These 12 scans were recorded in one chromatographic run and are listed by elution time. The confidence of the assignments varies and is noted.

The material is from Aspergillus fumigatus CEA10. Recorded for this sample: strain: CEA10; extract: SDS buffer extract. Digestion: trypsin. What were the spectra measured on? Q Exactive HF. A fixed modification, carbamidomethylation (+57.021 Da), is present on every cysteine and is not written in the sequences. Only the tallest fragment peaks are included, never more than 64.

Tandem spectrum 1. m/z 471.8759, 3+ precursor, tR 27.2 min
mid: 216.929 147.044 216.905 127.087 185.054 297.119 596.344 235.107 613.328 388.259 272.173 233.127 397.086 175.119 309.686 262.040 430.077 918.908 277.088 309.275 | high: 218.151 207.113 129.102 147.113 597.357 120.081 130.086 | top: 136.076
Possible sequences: unknown

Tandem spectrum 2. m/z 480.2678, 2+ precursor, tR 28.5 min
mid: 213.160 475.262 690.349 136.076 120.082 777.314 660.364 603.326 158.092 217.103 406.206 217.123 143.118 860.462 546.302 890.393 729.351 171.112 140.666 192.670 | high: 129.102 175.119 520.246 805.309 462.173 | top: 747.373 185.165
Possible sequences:
#1 VLGSGAGGSVR	99%
Modified residues: none
Molecular formula: C39H70N14O14
Theoretical neutral mass: 958.5196 Da
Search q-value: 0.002
Species: Aspergillus fumigatus
Peak identities:
y1: 175.119
y5: 475.262
y6: 546.302
y7: 603.326
y8: 690.349
y9: 747.373
y10: 860.462
b2: 213.160
y1-NH3: 158.092
y9-H2O: 729.351
a2: 185.165
internal-LG-CO: 143.118
internal-LG: 171.112

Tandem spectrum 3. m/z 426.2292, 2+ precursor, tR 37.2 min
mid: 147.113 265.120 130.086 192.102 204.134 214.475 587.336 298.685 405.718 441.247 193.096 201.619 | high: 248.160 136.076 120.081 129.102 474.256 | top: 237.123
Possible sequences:
#1 TYLPETK	75%
Peak identities:
y1: 147.113
y2: 248.160
y4: 474.256
y5: 587.336
b2: 265.120
y1-H2O: 129.102
y1-NH3: 130.086
a2: 237.123
Y immonium: 136.076

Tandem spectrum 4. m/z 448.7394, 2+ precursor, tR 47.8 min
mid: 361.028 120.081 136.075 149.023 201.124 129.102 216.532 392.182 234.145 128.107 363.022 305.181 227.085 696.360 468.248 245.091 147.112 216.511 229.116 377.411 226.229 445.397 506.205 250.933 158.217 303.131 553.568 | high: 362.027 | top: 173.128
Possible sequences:
#1 SIDIYASK	90%
Modified residues: none
Molecular formula: C40H65N9O14
Theoretical neutral mass: 895.4651 Da
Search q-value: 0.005
Species: Aspergillus fumigatus
Peak identities:
y1: 147.112
y2: 234.145
y3: 305.181
y4: 468.248
y6: 696.360
b2: 201.124
y1-H2O: 129.102
a2: 173.128
internal-DIY: 392.182
Y immonium: 136.075

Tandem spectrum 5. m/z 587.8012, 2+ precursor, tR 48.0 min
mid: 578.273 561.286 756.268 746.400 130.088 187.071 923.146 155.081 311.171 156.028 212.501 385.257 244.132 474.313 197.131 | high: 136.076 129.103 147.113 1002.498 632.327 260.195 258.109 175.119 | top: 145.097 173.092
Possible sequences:
#1 TAAGEIAGDEIK	95%
Modified residues: none
Molecular formula: C49H83N13O20
Theoretical neutral mass: 1173.5877 Da
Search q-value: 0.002
Species: Aspergillus fumigatus
Peak identities:
y1: 147.113
y2: 260.195
y5: 561.286
y6: 632.327
y10: 1002.498
b2: 173.092
b3: 244.132
y1-H2O: 129.103
y1-NH3: 130.088
b2-H2O: 155.081
a2: 145.097
internal-GE: 187.071
internal-AGE: 258.109

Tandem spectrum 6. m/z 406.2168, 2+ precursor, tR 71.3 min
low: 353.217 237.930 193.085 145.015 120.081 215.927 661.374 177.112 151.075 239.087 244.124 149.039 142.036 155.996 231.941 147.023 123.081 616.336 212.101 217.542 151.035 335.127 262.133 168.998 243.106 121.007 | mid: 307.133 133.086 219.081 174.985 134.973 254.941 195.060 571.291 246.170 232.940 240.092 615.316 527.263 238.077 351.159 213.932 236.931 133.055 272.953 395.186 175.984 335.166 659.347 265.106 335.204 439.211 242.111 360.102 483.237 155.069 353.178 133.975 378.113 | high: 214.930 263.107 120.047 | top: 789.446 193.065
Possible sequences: unassigned

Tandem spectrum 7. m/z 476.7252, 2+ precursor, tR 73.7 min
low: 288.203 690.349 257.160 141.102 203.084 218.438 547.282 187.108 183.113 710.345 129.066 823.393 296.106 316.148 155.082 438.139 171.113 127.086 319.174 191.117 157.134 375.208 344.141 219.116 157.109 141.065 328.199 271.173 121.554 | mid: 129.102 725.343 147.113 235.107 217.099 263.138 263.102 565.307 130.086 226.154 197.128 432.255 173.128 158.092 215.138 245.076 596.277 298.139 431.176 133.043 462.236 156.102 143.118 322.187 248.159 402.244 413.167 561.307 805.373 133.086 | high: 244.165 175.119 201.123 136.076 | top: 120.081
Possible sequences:
#1 FDEVSMPK	99%
Modified residues: none
Molecular formula: C42H65N9O14S
Theoretical neutral mass: 951.4372 Da
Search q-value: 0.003
Species: Aspergillus fumigatus
Peak identities:
y1: 147.113
y2: 244.165
y3: 375.208
y4: 462.236
y5: 561.307
y6: 690.349
y7: 805.373
b2: 263.102
y1-H2O: 129.102
y1-NH3: 130.086
y2-H2O: 226.154
a2: 235.107
internal-EVS-H2O: 298.139
internal-EVS: 316.148
internal-DEVS: 431.176
F immonium: 120.081

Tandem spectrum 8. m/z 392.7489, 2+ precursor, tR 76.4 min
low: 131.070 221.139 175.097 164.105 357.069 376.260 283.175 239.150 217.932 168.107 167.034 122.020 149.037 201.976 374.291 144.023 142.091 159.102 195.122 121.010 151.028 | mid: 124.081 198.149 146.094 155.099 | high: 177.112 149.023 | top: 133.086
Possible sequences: unassigned

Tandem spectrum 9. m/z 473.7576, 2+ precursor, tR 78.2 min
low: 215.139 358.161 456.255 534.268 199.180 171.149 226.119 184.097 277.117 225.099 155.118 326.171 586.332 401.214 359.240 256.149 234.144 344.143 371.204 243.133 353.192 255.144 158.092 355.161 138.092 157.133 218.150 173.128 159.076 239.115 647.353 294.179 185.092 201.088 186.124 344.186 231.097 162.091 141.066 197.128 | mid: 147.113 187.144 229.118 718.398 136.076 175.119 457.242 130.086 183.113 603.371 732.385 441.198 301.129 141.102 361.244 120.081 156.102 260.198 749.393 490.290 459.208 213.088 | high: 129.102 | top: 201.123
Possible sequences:
#1 DLDIETLK	95%
Modified residues: none
Molecular formula: C41H71N9O16
Theoretical neutral mass: 945.5019 Da
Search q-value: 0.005
Species: Aspergillus fumigatus
Peak identities:
y1: 147.113
y2: 260.198
y3: 361.244
y4: 490.290
y5: 603.371
y6: 718.398
b2: 229.118
b3: 344.143
y1-H2O: 129.102
y1-NH3: 130.086
a2: 201.123
internal-TL-CO: 187.144
internal-TL-H2O: 197.128
internal-ET-H2O: 213.088
internal-TL: 215.139
internal-ET: 231.097
internal-IE: 243.133
internal-DIE: 358.161
internal-DIET: 459.208

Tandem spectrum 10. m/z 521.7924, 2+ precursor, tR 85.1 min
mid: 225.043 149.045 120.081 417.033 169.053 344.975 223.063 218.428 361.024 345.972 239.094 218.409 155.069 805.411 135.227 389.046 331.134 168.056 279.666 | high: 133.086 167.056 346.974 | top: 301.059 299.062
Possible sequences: unknown

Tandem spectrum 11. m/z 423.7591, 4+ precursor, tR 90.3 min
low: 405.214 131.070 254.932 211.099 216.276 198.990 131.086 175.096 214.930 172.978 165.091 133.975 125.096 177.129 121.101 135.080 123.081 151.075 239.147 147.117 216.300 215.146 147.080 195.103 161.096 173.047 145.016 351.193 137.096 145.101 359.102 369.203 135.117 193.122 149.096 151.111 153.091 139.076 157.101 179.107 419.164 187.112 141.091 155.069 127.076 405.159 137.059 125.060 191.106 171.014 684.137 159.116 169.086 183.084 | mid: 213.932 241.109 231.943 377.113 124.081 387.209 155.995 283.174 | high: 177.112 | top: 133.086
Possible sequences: unassigned

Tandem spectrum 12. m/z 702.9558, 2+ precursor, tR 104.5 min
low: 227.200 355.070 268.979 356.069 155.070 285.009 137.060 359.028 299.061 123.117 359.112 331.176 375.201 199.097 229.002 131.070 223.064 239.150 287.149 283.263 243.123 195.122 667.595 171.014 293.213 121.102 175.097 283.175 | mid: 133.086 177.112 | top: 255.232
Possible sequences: unassigned